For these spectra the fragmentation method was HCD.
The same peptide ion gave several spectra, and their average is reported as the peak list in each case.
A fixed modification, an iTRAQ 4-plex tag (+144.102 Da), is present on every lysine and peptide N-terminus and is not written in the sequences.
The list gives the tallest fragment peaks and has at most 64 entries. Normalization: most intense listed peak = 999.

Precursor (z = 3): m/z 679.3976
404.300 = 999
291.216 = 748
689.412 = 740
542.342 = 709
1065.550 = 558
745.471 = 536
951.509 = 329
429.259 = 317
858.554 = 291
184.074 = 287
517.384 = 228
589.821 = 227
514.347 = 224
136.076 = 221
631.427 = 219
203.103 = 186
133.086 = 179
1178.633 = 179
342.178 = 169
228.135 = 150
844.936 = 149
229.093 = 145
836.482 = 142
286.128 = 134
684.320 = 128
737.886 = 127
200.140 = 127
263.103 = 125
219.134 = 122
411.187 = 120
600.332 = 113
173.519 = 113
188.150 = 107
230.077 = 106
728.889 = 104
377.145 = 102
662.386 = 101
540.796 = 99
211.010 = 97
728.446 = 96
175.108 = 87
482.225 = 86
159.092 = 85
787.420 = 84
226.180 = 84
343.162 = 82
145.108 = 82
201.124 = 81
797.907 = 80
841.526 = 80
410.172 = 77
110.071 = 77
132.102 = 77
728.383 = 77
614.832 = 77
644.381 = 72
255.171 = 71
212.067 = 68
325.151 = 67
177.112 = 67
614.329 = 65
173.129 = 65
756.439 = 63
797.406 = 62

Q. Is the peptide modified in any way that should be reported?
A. Modifications to report: none.

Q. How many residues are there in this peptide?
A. Residue count: 16.

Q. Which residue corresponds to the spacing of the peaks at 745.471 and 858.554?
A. A difference of 113.083 is observed; it matches leucine or isoleucine (L/I), residue mass 113.084.

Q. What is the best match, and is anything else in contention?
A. GIGGIFFDNLLNNIIK (firm)

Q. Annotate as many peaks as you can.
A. 291.216 -> y1 | 404.300 -> y2 | 517.384 -> y3 | 631.427 -> y4 | 745.471 -> y5 | 858.554 -> y6 | 429.259 -> b4 | 542.342 -> b5 | 689.412 -> b6 | 836.482 -> b7 | 951.509 -> b8 | 1065.550 -> b9 | 1178.633 -> b10 | 728.446 -> y5-NH3 | 841.526 -> y6-NH3 | 514.347 -> a5 | 200.140 -> internal-NL-CO | 228.135 -> internal-NL | 229.093 -> internal-NN | 230.077 -> internal-DN | 263.103 -> internal-FD | 342.178 -> internal-LNN | 343.162 -> internal-DNL | 377.145 -> internal-FDN | 410.172 -> internal-FFD | 145.108 -> whole tag